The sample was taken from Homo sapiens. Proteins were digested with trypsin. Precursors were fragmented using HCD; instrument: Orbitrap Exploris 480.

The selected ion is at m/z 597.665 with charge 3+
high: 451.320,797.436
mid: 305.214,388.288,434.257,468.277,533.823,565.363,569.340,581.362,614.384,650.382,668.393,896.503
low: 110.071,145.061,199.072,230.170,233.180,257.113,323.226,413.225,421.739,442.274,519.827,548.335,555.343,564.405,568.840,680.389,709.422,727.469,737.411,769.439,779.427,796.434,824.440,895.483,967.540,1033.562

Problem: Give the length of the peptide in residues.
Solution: It has 11 residues.

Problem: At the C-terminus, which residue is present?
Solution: Lysine (K).

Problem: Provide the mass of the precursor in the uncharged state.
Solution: Mass (neutral) 1789.973 Da, computed as (m/z − 1.00728) × 3.

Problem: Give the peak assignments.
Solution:
145.061,int. SG
305.214,whole tag
451.320,y1+
468.277,b1+
548.335,y2-NH3+
565.363,y2+
581.362,b2+
650.382,b3-H2O+
668.393,b3+
680.389,y3+
737.411,y4+
769.439,a4+
779.427,b4-H2O+
797.436,b4+
824.440,y5+
895.483,y6+
896.503,b5+
967.540,b6+

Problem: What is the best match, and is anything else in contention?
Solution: (+304.21)-YLSEVASGDNK(+304.21), 99%

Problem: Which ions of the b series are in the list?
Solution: b1, b2, b3, b4, b5 and b6.